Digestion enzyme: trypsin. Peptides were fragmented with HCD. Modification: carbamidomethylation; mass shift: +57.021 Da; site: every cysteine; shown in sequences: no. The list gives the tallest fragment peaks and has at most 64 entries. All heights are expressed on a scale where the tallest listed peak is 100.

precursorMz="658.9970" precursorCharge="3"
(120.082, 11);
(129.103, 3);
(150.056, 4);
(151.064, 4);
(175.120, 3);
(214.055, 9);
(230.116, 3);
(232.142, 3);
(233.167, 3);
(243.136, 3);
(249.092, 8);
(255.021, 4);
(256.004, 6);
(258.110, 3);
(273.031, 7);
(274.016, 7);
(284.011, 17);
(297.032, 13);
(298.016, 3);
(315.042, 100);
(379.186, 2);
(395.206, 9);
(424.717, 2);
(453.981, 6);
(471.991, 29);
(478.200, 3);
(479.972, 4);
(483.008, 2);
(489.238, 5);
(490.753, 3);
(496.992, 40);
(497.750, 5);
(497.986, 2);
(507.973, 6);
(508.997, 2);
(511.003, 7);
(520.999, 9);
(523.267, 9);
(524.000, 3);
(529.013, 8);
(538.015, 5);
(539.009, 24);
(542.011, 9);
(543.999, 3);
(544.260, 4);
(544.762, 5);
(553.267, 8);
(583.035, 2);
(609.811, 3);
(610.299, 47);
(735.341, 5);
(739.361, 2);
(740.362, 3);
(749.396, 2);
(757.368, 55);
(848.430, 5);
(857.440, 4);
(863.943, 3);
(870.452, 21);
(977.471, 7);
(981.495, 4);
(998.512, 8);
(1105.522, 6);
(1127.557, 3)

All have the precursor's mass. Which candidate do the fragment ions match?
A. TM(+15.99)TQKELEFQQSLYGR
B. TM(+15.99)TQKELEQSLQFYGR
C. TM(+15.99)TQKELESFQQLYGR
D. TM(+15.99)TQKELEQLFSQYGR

Answer: D (TM(+15.99)TQKELEQLFSQYGR).

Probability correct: 99%
Ions assigned: 120.08 -> immonium F, 175.12 -> y_1, 230.12 -> internal TQ, 232.14 -> y_2, 243.14 -> internal EL, 249.09 -> b_2, 258.11 -> internal EQ, 379.19 -> y_6²⁺, 395.21 -> y_3, 424.72 -> b_7²⁺, 478.20 -> b_4, 489.24 -> b_8²⁺, 490.75 -> y_8-H2O²⁺, 523.27 -> y_4, 544.26 -> b_9-H2O²⁺, 544.76 -> b_9-H2O²⁺ 13C, 553.27 -> b_9²⁺, 609.81 -> b_10²⁺, 610.30 -> y_5, 735.34 -> b_6, 739.36 -> y_6-H2O, 749.40 -> y_12²⁺, 757.37 -> y_6, 848.43 -> b_7, 863.94 -> y_14²⁺, 870.45 -> y_7, 977.47 -> b_8, 981.50 -> y_8-NH3, 998.51 -> y_8, 1105.52 -> b_9, 1127.56 -> y_9